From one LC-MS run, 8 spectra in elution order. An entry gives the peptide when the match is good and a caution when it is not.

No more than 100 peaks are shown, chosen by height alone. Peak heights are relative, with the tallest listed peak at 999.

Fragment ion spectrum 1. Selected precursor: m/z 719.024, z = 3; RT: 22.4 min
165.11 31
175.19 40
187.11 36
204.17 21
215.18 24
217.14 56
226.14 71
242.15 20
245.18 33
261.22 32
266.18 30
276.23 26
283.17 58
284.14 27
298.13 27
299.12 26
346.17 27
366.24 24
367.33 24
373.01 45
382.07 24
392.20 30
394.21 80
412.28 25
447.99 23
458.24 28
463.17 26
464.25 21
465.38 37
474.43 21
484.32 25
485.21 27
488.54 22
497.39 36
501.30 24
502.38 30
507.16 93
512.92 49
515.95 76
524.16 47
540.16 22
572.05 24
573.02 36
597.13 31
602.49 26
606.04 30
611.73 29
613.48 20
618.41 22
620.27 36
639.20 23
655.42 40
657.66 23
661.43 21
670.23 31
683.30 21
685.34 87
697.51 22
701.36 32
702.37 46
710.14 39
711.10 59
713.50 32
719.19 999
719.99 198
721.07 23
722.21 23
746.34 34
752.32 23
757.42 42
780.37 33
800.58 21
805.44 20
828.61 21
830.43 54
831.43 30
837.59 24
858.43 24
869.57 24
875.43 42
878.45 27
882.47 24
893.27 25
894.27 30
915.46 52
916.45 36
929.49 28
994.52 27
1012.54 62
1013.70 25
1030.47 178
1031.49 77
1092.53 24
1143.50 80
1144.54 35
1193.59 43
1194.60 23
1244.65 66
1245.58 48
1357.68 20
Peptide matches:
#1 QGPQAGGTTLTIN[Deamidated]GTHLDTGSK (prob. 98%)
Formula: C89H147N27O35
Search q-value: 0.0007
Fragment ions: [(217.14, "y2-NH3"), (283.17, "b3"), (392.20, "y4"), (394.21, "b4-NH3"), (458.24, "y9(2+)"), (507.16, "y5"), (515.95, "y10(2+)"), (620.27, "y6"), (757.42, "y7"), (837.59, "y17(2+)"), (858.43, "y8"), (882.47, "b18(2+)"), (915.46, "y9"), (916.45, "y9 iso1"), (994.52, "b11-H2O"), (1012.54, "b11"), (1013.70, "b11 iso1"), (1030.47, "y10"), (1031.49, "y10 iso1"), (1143.50, "y11"), (1144.54, "y11 iso1"), (1244.65, "y12"), (1245.58, "y12 iso1"), (1357.68, "y13")]

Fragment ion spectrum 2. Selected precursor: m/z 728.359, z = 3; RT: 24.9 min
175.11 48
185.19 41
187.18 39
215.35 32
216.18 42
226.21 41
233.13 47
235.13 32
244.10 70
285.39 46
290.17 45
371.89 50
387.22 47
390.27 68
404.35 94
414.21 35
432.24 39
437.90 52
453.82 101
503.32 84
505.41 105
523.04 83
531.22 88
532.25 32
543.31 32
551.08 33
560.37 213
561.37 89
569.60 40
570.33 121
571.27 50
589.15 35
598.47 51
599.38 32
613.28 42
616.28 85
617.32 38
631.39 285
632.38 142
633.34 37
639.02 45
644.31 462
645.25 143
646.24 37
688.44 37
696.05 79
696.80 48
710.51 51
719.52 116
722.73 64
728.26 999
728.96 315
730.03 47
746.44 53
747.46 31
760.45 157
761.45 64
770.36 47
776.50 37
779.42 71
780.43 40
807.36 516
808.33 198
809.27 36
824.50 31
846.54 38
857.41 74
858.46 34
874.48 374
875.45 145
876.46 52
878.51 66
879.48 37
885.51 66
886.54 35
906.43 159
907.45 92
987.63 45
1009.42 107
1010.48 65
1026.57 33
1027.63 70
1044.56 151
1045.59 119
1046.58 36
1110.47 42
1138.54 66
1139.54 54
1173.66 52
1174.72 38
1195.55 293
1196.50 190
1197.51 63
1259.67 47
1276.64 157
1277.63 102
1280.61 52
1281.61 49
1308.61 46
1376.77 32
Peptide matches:
#1 RDDSGIYVCEGINEAGISRK isolated at M+1 (prob. 99%)
Formula: C90H148N28O33S
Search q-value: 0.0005
Protein: Vascular cell adhesion protein 1 (Vcam1, P29533)
Position in protein: 571-590
Protein's organism: Mus musculus
Fragment ions: [(244.10, "a2"), (387.22, "b3"), (390.27, "y3"), (404.35, "b7(2+)"), (437.90, "y8(2+)"), (453.82, "b8(2+)"), (503.32, "y4"), (505.41, "b9(2+)"), (523.04, "y10(2+)"), (531.22, "b5"), (532.25, "b5 iso1"), (543.31, "y5-NH3"), (560.37, "y5"), (561.37, "y5 iso1"), (598.47, "b11(2+)"), (616.28, "a6"), (631.39, "y6"), (632.38, "y6 iso1"), (639.02, "y12(2+)"), (644.31, "b6"), (645.25, "b6 iso1"), (688.44, "y13(2+)"), (760.45, "y7"), (761.45, "y7 iso1"), (770.36, "y14(2+)"), (776.50, "b14(2+)"), (807.36, "b7"), (808.33, "b7 iso1"), (857.41, "y8-NH3"), (858.46, "y8-NH3 iso1"), (874.48, "y8"), (875.45, "y8 iso1"), (906.43, "b8"), (907.45, "b8 iso1"), (987.63, "y9"), (1009.42, "b9"), (1010.48, "b9 iso1"), (1026.57, "y10-H2O"), (1044.56, "y10"), (1045.59, "y10 iso1"), (1138.54, "b10"), (1139.54, "b10 iso1"), (1173.66, "y11"), (1174.72, "y11 iso1"), (1195.55, "b11"), (1196.50, "b11 iso1"), (1276.64, "y12"), (1277.63, "y12 iso1"), (1308.61, "b12")]

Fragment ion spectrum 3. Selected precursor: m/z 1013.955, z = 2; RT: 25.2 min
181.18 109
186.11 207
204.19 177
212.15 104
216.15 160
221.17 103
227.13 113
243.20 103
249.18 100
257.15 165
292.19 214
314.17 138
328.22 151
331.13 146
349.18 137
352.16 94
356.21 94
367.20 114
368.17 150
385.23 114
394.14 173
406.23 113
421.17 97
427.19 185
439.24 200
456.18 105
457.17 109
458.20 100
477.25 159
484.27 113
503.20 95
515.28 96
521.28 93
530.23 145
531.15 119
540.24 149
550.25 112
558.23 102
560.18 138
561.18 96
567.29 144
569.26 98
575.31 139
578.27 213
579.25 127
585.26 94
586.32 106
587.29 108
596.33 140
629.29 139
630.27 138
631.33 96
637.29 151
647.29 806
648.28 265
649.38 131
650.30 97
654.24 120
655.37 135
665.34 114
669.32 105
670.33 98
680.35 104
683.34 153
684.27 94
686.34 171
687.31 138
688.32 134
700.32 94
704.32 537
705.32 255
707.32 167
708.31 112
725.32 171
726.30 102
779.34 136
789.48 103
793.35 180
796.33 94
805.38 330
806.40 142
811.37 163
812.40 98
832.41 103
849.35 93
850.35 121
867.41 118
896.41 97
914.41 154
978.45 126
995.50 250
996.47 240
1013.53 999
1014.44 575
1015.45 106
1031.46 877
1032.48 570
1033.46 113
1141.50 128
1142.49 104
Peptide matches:
#1 FTYQNAAAQPETGPGGSQCV isolated at M+1 (prob. 99%)
Formula: C86H128N24O31S
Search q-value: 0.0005
Protein: Tumor necrosis factor receptor superfamily member 10B (Tnfrsf10b, Q9QZM4)
Position in protein: 362-381
Protein's organism: Mus musculus
Fragment ions: [(221.17, "a2 or y2"), (249.18, "b2"), (331.13, "y3-H2O"), (349.18, "y3"), (394.14, "b3-H2O"), (540.24, "b4"), (550.25, "y6"), (629.29, "y7-H2O"), (637.29, "b5-NH3"), (647.29, "y7"), (648.28, "y7 iso1"), (654.24, "b5"), (686.34, "y8-H2O"), (704.32, "y8"), (705.32, "y8 iso1"), (707.32, "b6-H2O"), (725.32, "b6"), (726.30, "b6 iso1"), (779.34, "b7-NH3"), (796.33, "b7"), (805.38, "y9"), (806.40, "y9 iso1"), (849.35, "b8-H2O"), (850.35, "b8-NH3"), (867.41, "b8"), (978.45, "b9-NH3"), (995.50, "b9"), (1031.46, "y11"), (1032.48, "y11 iso1"), (1141.50, "y12-H2O")]

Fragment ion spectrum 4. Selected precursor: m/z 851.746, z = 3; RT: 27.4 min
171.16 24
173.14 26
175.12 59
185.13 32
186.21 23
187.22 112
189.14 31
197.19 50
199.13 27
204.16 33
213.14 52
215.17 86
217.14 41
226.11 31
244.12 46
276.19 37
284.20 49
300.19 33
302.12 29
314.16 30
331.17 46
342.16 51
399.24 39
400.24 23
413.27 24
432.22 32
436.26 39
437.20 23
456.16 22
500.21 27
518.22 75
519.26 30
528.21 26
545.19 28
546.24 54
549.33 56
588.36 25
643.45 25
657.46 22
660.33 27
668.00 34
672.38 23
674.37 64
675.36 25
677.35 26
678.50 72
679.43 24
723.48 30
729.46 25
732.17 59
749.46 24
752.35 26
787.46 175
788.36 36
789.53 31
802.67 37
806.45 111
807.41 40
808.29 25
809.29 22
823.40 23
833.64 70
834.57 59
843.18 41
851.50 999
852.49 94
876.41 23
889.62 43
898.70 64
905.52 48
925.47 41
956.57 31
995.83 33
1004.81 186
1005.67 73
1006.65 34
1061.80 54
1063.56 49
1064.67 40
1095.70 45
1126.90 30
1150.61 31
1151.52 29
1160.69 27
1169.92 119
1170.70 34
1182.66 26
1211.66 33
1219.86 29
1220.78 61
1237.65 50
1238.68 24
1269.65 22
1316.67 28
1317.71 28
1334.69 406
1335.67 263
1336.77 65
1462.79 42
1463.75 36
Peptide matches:
#1 ITSENPDEGFKPSSGTVQELNFR isolated at M+1 (prob. 75%)
#2 ITSEN[Deamidated]PDEGFKPSSGTVQELNFR (prob. 10%)
Fragment ions for the leading candidate: [(175.12, "y1"), (187.22, "a2"), (197.19, "b2-H2O"), (215.17, "b2"), (284.20, "b3-H2O"), (302.12, "b3"), (413.27, "b4-H2O"), (436.26, "y3"), (528.21, "b5-NH3"), (545.19, "b5"), (549.33, "y4"), (660.33, "y5-H2O"), (668.00, "y12(2+)"), (678.50, "y5"), (679.43, "y5 iso1"), (732.17, "y13(2+)"), (806.45, "y6"), (807.41, "y6 iso1"), (889.62, "y16-H2O(2+)"), (898.70, "y16(2+)"), (905.52, "y7"), (925.47, "b9-H2O"), (1004.81, "y18(2+)"), (1061.80, "y19(2+)"), (1063.56, "y9"), (1064.67, "y9 iso1"), (1150.61, "y10"), (1160.69, "y21-H2O(2+)"), (1169.92, "y21(2+)"), (1237.65, "y11"), (1238.68, "y11 iso1"), (1316.67, "y12-H2O"), (1334.69, "y12"), (1335.67, "y12 iso1"), (1462.79, "y13"), (1463.75, "y13 iso1")]

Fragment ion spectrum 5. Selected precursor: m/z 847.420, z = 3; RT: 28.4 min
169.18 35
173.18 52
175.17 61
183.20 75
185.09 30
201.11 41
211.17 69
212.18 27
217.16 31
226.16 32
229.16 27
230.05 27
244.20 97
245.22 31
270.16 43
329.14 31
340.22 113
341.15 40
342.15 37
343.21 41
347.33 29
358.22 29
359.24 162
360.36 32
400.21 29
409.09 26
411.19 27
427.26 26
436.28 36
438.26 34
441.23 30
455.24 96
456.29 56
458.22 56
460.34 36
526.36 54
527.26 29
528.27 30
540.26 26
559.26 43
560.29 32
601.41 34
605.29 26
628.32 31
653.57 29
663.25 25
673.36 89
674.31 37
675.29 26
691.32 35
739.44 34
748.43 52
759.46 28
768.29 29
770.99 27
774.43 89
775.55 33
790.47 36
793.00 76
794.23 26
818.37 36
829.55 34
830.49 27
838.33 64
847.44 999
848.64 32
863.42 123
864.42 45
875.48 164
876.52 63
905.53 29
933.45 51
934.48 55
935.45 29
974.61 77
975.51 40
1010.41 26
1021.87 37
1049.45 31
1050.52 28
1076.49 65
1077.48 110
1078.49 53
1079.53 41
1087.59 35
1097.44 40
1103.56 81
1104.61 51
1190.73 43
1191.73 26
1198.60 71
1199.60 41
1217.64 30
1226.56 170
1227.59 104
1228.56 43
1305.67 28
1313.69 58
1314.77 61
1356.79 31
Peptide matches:
#1 ARTAAGYGDFSEPLEVTTNTVPSR isolated at M+1 (prob. 99%)
Formula: C109H171N31O39
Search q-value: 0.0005
Protein: Ephrin type-A receptor 4 (Epha4, Q03137)
Position in protein: 515-538
Protein's organism: Mus musculus
Fragment ions: [(175.17, "y1"), (211.17, "b2-NH3"), (329.14, "b3"), (359.24, "y3"), (360.36, "y3 iso1"), (400.21, "b4"), (438.26, "y8(2+)"), (441.23, "y4-NH3"), (458.22, "y4"), (528.27, "b6"), (559.26, "y5"), (673.36, "y6"), (691.32, "b7"), (748.43, "b8"), (774.43, "y7"), (775.55, "y7 iso1"), (863.42, "b9"), (864.42, "b9 iso1"), (875.48, "y8"), (876.52, "y8 iso1"), (974.61, "y9"), (975.51, "y9 iso1"), (1010.41, "b10"), (1097.44, "b11"), (1103.56, "y10"), (1104.61, "y10 iso1"), (1226.56, "b12"), (1227.59, "b12 iso1"), (1313.69, "y12")]

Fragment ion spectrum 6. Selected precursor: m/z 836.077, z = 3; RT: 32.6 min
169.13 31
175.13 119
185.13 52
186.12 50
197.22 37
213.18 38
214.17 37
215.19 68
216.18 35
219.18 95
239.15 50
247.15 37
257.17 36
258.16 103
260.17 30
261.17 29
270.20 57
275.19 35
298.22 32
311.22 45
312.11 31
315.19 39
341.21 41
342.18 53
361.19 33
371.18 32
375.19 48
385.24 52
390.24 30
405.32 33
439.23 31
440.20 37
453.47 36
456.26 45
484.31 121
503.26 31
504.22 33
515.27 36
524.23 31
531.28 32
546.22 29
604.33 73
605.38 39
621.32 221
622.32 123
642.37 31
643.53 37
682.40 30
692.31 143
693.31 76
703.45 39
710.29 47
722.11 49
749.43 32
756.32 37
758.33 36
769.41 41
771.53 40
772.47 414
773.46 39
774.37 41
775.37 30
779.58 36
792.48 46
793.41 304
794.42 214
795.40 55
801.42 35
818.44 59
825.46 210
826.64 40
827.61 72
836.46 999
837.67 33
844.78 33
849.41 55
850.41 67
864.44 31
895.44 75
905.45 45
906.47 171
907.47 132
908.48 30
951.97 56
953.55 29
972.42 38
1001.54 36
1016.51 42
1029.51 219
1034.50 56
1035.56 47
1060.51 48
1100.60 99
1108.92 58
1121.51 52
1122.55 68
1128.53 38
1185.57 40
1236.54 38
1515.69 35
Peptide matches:
#1 FVQGSTTALVCYNSQITAPYADR isolated at M+1 (prob. 85%)
#2 FVQGSTTALVCYN[Deamidated]SQITAPYADR (prob. 10%)
Formula: C110H169N29O36S
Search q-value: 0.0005
Protein: Junctional adhesion molecule A (F11r, O88792)
Position in protein: 63-85
Protein's organism: Mus musculus
Fragment ions for the leading candidate: [(175.13, "y1"), (219.18, "a2"), (247.15, "b2"), (260.17, "b5(2+)"), (361.19, "y3"), (375.19, "b3"), (524.23, "y4"), (604.33, "y5-NH3"), (621.32, "y5"), (692.31, "y6"), (693.31, "y6 iso1"), (703.45, "b7-H2O"), (774.37, "b8-H2O"), (793.41, "y7"), (905.45, "b9"), (906.47, "y8"), (1016.51, "y9-H2O"), (1034.50, "y9"), (1121.51, "y10")]

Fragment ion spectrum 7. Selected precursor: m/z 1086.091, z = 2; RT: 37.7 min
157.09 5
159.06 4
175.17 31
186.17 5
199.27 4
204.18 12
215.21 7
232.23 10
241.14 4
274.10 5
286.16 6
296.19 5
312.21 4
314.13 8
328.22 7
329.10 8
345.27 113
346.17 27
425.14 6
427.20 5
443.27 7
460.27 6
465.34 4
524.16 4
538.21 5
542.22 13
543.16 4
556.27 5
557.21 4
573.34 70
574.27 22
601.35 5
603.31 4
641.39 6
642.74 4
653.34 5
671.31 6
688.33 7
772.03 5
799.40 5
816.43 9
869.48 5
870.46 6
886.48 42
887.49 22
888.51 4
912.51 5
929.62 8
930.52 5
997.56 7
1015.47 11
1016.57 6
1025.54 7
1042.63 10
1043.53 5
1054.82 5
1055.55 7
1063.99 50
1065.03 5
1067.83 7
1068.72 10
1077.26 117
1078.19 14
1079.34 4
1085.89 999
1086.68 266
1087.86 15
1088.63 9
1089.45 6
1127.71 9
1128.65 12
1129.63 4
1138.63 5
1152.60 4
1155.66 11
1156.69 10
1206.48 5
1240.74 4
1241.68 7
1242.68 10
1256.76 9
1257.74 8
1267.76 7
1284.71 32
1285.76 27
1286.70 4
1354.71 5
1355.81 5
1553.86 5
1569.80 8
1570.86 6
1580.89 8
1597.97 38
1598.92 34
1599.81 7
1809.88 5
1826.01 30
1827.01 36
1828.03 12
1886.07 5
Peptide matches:
#1 RETTISQLLIEPTDLDIGR isolated at M+1 (prob. 99%)
Formula: C93H160N26O33
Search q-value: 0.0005
Protein: Kin of IRRE-like protein 1 (Kirrel1, Q80W68)
Position in protein: 210-228
Protein's organism: Mus musculus
Fragment ions: [(157.09, "y1-H2O"), (175.17, "y1"), (215.21, "y2-NH3"), (232.23, "y2"), (286.16, "b2"), (328.22, "y3-NH3"), (345.27, "y3"), (443.27, "y4-NH3"), (573.34, "y5"), (574.27, "y5 iso1"), (601.35, "b5"), (799.40, "b7-NH3"), (816.43, "b7"), (869.48, "y8-NH3"), (886.48, "y8"), (887.49, "y8 iso1"), (912.51, "b8-NH3"), (929.62, "b8"), (930.52, "b8 iso1"), (997.56, "y9-H2O"), (1015.47, "y9"), (1016.57, "y9 iso1"), (1025.54, "b9-NH3"), (1042.63, "b9"), (1043.53, "b9 iso1"), (1127.71, "a10"), (1128.65, "y10"), (1129.63, "y10 iso1"), (1138.63, "b10-NH3"), (1155.66, "b10"), (1241.68, "y11"), (1256.76, "a11"), (1267.76, "b11-NH3"), (1284.71, "b11"), (1285.76, "b11 iso1"), (1354.71, "y12"), (1355.81, "y12 iso1"), (1580.89, "b14-NH3"), (1597.97, "b14"), (1598.92, "b14 iso1"), (1826.01, "b16"), (1827.01, "b16 iso1")]

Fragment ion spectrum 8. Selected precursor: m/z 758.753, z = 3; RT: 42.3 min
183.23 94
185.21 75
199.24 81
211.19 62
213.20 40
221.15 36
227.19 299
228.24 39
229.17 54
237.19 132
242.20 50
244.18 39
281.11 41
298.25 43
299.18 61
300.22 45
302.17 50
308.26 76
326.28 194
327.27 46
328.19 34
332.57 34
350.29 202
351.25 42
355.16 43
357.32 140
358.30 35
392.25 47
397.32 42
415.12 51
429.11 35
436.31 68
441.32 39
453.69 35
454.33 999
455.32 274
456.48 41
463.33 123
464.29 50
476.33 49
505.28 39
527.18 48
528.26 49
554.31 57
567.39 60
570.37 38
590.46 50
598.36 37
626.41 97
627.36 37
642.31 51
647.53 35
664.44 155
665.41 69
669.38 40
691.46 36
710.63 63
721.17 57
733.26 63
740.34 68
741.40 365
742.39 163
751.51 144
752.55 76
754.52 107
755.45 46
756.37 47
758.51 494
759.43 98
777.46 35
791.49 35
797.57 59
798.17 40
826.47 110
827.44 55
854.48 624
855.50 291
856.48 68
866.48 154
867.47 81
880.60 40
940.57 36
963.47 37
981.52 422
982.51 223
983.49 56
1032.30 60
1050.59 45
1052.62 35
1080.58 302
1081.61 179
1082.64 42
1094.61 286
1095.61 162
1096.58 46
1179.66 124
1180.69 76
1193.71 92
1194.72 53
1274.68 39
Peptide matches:
#1 VHLLYDLPEVIDDSPLPPLK isolated at M+1 (prob. 99%)
Formula: C107H169N23O31
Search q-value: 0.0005
Protein: Leptin receptor (Lepr, P48356)
Position in protein: 159-178
Protein's organism: Mus musculus
Fragment ions: [(237.19, "b2"), (242.20, "y2-H2O"), (350.29, "b3"), (351.25, "b3 iso1"), (357.32, "y3"), (358.30, "y3 iso1"), (436.31, "y4-H2O"), (454.33, "y4"), (455.32, "y4 iso1"), (463.33, "b4"), (464.29, "b4 iso1"), (567.39, "y5"), (590.46, "b10(2+)"), (626.41, "b5"), (627.36, "b5 iso1"), (664.44, "y6"), (665.41, "y6 iso1"), (741.40, "b6"), (742.39, "b6 iso1"), (751.51, "y7"), (752.55, "y7 iso1"), (826.47, "a7"), (854.48, "b7"), (855.50, "b7 iso1"), (866.48, "y8"), (867.47, "y8 iso1"), (981.52, "y9"), (982.51, "y9 iso1"), (1080.58, "b9"), (1081.61, "b9 iso1"), (1094.61, "y10"), (1095.61, "y10 iso1"), (1179.66, "b10"), (1180.69, "b10 iso1"), (1193.71, "y11"), (1194.72, "y11 iso1")]

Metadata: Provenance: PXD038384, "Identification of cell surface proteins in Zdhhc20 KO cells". Sample origin: Mus musculus. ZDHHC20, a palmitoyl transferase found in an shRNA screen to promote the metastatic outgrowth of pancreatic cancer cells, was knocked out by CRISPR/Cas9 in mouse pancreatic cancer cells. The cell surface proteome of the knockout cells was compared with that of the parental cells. The sample: material: pancreatic cancer cells; genotype: wild type (parental); extract: cell surface biotinylation enrichment. Proteolysis: trypsin. MS2 spectra: HCD, acquired on Orbitrap Fusion Lumos. MS2 resolution: low (0.5 m/z tolerance).